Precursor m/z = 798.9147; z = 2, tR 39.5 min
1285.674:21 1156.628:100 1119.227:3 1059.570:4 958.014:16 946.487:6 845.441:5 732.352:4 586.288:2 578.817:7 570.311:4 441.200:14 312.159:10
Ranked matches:
* DPVEPLTLEEIADR 90%
Chemical formula: C69H113N17O26; Precursor mass error: +6.6 ppm; Explained intensity: 90%; Bond coverage: 6 of 13; Residues the ladder does not order: D1-V3, E9-R14
Interpreted peaks:
1156.628  y10
1285.674  y11
441.200  b4
312.159  b3
578.817  y10 2+
946.487  y8
845.441  y7
1059.570  y9
732.352  y6
570.311  y10-NH3 2+
586.288  y5-NH3

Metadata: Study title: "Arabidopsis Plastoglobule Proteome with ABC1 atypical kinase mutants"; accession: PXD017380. The sample was taken from Arabidopsis thaliana. The sample: strain: Col-0; time: 2.5 weeks growth; medium: soil, 16 hour photoperiod. Proteolytic enzyme: trypsin. The experiment used Q Exactive as its mass spectrometer.